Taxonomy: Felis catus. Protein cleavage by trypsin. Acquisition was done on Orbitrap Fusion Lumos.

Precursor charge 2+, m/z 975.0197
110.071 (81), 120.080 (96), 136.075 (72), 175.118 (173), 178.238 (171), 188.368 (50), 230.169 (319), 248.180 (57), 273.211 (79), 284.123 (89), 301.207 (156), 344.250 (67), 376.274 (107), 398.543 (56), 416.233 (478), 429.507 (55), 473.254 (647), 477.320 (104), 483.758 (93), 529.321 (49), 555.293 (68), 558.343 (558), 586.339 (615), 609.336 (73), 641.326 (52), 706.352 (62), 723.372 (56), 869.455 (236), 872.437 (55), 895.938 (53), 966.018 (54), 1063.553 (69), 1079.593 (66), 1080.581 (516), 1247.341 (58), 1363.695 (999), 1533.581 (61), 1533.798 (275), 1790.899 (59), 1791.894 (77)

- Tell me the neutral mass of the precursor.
  Computed: 1948.025 Da. Method: (m/z − 1.00728) × 2.

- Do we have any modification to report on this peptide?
  Yes. Mods: a TMT 6/10/11-plex tag on the N-terminus.

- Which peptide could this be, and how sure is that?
  [+229.1629]-ADGIPGEPLFNYASIR [confident, 99%]

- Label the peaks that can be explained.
  175.118,y1 +R
609.336,y5
723.372,y6 +N
1080.581,y9 +PLF
1363.695,y12 +PGE
1533.798,y14 +GI
301.207,b1 +[+229.1629]-A
416.233,b2 +D
473.254,b3 +G
586.339,b4 +I
869.455,b7 +PGE
1079.593,b9 +PL
706.352,y6-NH3
483.758,y8-NH3++
1063.553,y9-NH3
273.211,a1
558.343,a4
966.018,precursor-H2O++
284.123,int. PGE
641.326,int. PGEPLF
120.080,F immonium
136.075,Y immonium
230.169,whole tag